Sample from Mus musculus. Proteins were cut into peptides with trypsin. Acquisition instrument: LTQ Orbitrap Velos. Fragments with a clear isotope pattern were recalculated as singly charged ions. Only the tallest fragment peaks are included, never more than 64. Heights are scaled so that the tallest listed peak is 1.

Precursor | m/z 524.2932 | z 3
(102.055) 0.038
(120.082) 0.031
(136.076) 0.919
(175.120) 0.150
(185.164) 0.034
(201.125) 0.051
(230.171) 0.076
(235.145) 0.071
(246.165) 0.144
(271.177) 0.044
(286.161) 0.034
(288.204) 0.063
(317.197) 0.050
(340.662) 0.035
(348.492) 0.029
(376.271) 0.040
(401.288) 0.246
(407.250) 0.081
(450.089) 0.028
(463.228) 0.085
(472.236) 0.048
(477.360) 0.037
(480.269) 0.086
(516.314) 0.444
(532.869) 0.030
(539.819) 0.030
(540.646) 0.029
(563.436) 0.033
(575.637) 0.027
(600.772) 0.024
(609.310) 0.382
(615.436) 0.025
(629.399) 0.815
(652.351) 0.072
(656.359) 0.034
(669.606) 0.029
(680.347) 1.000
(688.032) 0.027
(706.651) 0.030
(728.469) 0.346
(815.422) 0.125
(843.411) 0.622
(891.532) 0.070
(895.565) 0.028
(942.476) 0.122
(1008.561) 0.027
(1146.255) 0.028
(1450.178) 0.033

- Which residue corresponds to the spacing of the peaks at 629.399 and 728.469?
  The residue matching the gap of 99.070 is valine (V), residue mass 99.068.

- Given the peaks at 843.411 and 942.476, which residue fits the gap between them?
  Spacing 99.065 -> valine (V), residue mass 99.068.

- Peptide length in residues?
  Peptide length = 11 residues.

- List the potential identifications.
  - [TMT6plex]-SYEAYVLN[Deamidated]IIR [0.99]

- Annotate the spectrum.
  102.055 = E immonium, 136.076 = Y immonium, 175.120 = y1, 230.171 = whole tag, 271.177 = y2-NH3, 288.204 = y2, 401.288 = y3, 480.269 = b2, 516.314 = y4, 609.310 = b3, 629.399 = y5, 652.351 = a4, 680.347 = b4, 728.469 = y6, 843.411 = b5, 891.532 = y7, 942.476 = b6